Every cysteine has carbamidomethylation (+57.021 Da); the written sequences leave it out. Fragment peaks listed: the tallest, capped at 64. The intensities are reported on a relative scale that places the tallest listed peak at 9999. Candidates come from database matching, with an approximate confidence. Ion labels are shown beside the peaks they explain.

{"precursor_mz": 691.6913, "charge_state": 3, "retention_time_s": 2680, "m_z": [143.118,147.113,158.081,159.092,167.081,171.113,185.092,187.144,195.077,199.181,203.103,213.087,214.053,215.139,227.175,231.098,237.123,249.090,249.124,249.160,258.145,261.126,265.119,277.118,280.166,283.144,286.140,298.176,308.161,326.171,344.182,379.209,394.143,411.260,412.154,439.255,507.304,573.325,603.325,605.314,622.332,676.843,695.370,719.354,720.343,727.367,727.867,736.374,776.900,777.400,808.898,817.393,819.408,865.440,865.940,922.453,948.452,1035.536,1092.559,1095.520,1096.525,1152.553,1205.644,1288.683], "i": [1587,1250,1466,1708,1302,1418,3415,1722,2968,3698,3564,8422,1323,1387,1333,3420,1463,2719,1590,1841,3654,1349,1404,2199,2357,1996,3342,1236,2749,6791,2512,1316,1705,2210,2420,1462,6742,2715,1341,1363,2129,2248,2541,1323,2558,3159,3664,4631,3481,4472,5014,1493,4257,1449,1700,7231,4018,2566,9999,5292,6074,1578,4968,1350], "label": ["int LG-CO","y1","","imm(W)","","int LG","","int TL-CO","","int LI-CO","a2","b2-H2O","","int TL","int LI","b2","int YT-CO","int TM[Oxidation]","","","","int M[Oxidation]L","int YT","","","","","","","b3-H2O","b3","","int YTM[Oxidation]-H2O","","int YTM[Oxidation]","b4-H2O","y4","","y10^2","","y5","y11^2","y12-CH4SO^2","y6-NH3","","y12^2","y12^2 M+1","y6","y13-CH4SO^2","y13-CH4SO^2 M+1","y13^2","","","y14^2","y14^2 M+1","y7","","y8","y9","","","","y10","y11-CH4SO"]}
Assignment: ETLIYTM[Oxidation]LGLWNDGFRK [0.99]
Modified residues: oxidation on M7 | Monoisotopic mass: 2072.0401 Da | Explained intensity: 65% | Taxon: Thermoclostridium stercorarium | Measured neutral mass: 2072.052 Da | Order not fixed by the main ion series: E1-T2, G14-R16

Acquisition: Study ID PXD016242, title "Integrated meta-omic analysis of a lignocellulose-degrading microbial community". The sample: organism: SEM1b microbial consortium (Ruminiclostridium thermocellum, Coprothermobacter proteolyticus, Methanothermobacter thermautotrophicus and others); material: cells from culture; medium: spruce cellulose medium; time: 38 h. The digest was prepared with trypsin. Instrument: Q Exactive; fragmentation: HCD.